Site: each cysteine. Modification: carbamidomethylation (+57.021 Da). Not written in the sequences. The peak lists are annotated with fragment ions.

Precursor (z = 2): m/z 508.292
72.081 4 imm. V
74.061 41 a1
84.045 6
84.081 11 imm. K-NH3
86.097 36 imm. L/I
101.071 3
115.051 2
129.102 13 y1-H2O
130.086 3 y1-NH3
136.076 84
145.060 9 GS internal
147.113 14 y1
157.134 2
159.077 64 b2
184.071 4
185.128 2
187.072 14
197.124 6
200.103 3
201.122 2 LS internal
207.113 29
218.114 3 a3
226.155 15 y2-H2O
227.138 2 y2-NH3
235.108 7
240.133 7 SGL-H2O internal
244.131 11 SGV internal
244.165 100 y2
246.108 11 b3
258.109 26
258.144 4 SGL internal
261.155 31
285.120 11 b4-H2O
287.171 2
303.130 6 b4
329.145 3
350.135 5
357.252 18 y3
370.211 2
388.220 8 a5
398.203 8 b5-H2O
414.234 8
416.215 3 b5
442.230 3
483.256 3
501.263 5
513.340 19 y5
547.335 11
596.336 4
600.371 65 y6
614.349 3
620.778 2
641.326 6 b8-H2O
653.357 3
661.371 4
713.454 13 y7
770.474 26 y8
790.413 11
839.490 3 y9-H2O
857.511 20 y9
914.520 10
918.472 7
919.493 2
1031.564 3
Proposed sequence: TGSGLSGVLPK (confidence 99%)
Share of listed intensity explained: 64%
Backbone bonds with an ion: 8 of 10
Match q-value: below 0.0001
Organism: Sordaria macrospora
Peptide ends: one end was not made by the enzyme

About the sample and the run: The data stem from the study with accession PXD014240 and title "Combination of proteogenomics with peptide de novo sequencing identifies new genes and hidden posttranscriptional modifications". In terms of species, the sample is from Sordaria macrospora. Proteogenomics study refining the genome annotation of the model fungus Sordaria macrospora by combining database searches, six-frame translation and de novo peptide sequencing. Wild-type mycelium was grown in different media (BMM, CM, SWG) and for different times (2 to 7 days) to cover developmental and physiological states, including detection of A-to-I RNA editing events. Experimental condition: strain: R19027 (wild type); genotype: wild type; genome: PRJNA391581; material: mycelium; time: 7 days; medium: BMM liquid medium; method: trypsin digestion, pH 8. Digestion protease: trypsin.